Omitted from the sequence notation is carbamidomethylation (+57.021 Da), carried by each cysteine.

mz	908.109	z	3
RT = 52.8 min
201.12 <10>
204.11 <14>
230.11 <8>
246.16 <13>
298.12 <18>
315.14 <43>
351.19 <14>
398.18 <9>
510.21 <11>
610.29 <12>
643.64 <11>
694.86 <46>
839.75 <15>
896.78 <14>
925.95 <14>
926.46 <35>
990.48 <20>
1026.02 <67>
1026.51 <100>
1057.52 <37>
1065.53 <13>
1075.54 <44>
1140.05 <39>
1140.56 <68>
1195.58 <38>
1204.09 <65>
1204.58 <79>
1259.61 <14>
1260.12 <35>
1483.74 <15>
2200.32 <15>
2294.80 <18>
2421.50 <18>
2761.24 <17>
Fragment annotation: 246.16 y2 +AR | 694.86 y12^2 | 925.95 y16^2 | 990.48 y17^2 +E | 1026.02 y18^2 +A | 1075.54 y19^2 +V | 1140.05 y20^2 +E | 1204.09 y21^2 +Q | 315.14 b2 +WQ | 1195.58 y21-NH3^2 | 1259.61 y22-NH3^2 | 298.12 b2-NH3 | 201.12 int(TV) | 926.46 y16^2+i | 1140.56 y20^2+i | 1260.12 y22-NH3^2+i
Best hit: WQQEVAETVFDTINAETDRLEAR isolated at M+1
Confidence: 0.90
Calculated mass: 2720.3042 Da
Source protein: Beta-adrenergic receptor kinase 1 (GRK2, P25098)
Protein positions: 517-539
Precursor neutral mass: 2721.305 Da (M+1 peak)
Order taken from the database: W1-Q2, T8-D11, T12-E21, A22-R23

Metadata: The sample was sourced from Homo sapiens. The sample: run type: fraction series; strain: Hep3B; material: cells; health: hepatocellular carcinoma; method: Q Exactive, data-dependent LC-MS/MS; fraction: fraction 8. Fragmentation used: HCD.